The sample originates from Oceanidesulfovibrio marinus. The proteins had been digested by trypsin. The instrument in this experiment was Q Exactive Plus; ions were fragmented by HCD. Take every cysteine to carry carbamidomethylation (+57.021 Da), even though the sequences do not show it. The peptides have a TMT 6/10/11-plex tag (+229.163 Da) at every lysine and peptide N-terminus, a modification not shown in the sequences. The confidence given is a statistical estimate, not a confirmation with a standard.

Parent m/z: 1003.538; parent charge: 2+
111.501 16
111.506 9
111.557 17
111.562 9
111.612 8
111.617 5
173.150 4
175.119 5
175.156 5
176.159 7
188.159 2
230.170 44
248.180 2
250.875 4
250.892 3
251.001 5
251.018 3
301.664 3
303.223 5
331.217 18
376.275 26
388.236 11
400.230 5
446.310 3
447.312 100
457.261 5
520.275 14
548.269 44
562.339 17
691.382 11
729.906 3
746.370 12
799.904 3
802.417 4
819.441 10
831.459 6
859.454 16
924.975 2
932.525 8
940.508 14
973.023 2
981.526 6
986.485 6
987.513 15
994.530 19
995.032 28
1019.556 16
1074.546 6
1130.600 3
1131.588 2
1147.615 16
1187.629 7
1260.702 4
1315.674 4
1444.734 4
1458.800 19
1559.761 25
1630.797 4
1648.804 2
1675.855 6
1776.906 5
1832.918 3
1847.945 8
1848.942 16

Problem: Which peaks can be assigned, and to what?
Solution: 230.17 is intact tag, 303.22 is a1, 331.22 is b1, 376.28 is y1, 388.24 is b2, 447.31 is y2, 520.28 is a3, 548.27 is b3, 562.34 is y3, 691.38 is y4, 729.91 is y11^2+, 746.37 is b5, 802.42 is y5-NH3, 819.44 is y5, 831.46 is a6, 859.45 is b6, 932.53 is y6, 987.51 is b7, 994.53 is prec-H2O^2+, 995.03 is prec-H2O^2+ M+1, 1019.56 is y7, 1074.55 is b8, 1147.62 is y8, 1187.63 is b9, 1260.70 is y9, 1444.73 is b11, 1458.80 is y11, 1559.76 is b12, 1630.80 is b13, 1675.86 is y13

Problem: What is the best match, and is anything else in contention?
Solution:
1. TGCPTIQSLQEDAK (prob. 0.99)